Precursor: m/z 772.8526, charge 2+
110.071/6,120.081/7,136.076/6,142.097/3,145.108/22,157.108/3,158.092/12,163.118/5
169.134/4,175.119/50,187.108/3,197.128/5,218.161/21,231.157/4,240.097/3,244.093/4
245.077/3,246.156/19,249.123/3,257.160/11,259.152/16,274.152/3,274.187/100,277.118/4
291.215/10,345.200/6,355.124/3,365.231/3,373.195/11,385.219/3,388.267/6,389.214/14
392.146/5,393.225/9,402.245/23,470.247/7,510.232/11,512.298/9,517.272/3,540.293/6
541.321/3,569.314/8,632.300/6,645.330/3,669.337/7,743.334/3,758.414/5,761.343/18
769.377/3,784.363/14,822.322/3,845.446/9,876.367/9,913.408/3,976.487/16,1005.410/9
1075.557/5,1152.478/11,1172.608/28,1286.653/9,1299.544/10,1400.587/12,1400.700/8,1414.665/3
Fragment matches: 175.119 -> y1, 274.187 -> y2, 389.214 -> y3, 632.300 -> y5, 761.343 -> y6, 876.367 -> y7, 1005.410 -> y8, 1152.478 -> y9, 1299.544 -> y10, 246.156 -> b1, 393.225 -> b2, 540.293 -> b3, 669.337 -> b4, 784.363 -> b5, 913.408 -> b6, 157.108 -> y1-H2O, 158.092 -> y1-NH3, 257.160 -> y2-NH3, 743.334 -> y6-H2O, 218.161 -> a1, 365.231 -> a2, 512.298 -> a3, 244.093 -> int. QD, 245.077 -> int. ED, 249.123 -> int. FE-CO, 277.118 -> int. FE, 392.146 -> int. FED, 120.081 -> imm(F), 145.108 -> whole tag
Call: [+144.1021]-TFFEDEQDDVR - 99%
Elemental formula: C64[13C]3H97N16[15N]O25; Calculated mass: 1543.6913 Da; Mass error: -0.4 ppm; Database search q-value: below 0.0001; Protein's organism: Mus musculus; Order not shown by the fragments: Q7-D8

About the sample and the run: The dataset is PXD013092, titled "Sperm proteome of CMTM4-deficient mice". The biological material was derived from Mus musculus. Experimental condition: material: sperm; itraq mix: Cmtm4 knockout and wild type. The proteins had been digested by trypsin. MS/MS acquired on Q Exactive.